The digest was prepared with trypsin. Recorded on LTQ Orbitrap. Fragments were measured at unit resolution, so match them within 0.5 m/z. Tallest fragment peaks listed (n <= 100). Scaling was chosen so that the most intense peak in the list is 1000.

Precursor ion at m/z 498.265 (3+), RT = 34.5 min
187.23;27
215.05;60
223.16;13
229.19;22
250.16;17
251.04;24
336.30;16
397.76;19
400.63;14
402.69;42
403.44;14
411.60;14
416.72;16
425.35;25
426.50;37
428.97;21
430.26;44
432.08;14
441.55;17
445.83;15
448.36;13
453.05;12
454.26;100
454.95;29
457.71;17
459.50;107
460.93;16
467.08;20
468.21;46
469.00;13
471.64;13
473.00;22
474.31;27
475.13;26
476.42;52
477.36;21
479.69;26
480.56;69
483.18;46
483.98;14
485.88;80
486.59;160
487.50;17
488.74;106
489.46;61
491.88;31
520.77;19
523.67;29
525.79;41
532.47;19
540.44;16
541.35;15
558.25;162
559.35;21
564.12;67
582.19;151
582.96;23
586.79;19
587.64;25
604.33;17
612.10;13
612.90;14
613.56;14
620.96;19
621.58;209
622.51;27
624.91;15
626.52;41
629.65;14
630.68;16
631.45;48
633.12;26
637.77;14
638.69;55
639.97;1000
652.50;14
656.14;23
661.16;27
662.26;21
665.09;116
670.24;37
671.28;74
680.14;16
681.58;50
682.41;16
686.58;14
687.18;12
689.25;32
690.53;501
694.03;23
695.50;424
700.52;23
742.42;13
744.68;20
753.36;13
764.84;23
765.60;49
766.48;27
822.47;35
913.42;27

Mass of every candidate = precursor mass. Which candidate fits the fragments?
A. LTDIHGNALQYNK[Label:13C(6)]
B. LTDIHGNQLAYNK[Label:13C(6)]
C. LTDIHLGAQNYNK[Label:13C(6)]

A, that is, LTDIHGNALQYNK[Label:13C(6)]. b and y ion matches: 19 for A, 15 for B and 15 for C.

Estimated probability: 0.99
Annotation: 215.05 is b2, 430.26 is y3, 468.21 is b9^2, 525.79 is y9^2, 558.25 is y4, 559.35 is y4 isotope, 582.19 is y10^2, 639.97 is y11^2, 671.28 is y5, 690.53 is y12^2, 822.47 is b8, 913.42 is y8